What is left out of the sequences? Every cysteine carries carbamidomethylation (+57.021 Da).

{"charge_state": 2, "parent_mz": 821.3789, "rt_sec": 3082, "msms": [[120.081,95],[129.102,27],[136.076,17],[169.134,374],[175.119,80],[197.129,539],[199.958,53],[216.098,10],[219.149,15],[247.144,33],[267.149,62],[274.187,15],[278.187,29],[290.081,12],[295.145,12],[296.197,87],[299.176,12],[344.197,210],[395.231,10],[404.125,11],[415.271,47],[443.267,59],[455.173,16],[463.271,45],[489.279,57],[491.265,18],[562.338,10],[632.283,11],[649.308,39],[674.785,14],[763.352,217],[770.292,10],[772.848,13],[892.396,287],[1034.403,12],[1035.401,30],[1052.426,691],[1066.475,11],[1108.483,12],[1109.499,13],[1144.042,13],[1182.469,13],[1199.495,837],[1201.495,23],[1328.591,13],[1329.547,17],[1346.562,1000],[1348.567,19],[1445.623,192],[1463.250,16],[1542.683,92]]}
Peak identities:
  120.081 imm. F
  169.134 a_2
  175.119 y_1
  197.129 b_2
  216.098 GGT internal
  219.149 VF-CO internal
  247.144 VF internal
  267.149 FF-CO internal
  274.187 y_2
  278.187 b_3-H2O
  290.081 CE internal
  295.145 FF internal
  296.197 b_3
  344.197 PVF internal
  404.125 CEN internal
  415.271 a_4
  443.267 b_4
  455.173 FFC internal
  489.279 y_5
  491.265 PVFF internal
  632.283 y_6-NH3
  649.308 y_6
  763.352 y_7
  892.396 y_8
  1035.401 y_9-NH3
  1052.426 y_9
  1182.469 y_10-NH3
  1199.495 y_10
  1329.547 y_11-NH3
  1346.562 y_11
  1445.623 y_12
  1542.683 y_13
Plausible peptides:
1. VPVFFCENCGGTVR, firm
Mods: only the fixed ones; Backbone bonds with an ion: 11 of 13; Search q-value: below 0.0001; Protein: Zinc ribbon domain-containing protein (FUT82_08995, A0AAE6ITT6); Order taken from the database: G10-T12

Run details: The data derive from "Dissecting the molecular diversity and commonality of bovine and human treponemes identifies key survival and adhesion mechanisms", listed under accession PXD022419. Sample details: organism: Treponema phagedenis; material: cell pellet. Enzyme: trypsin. Instrument = Q Exactive.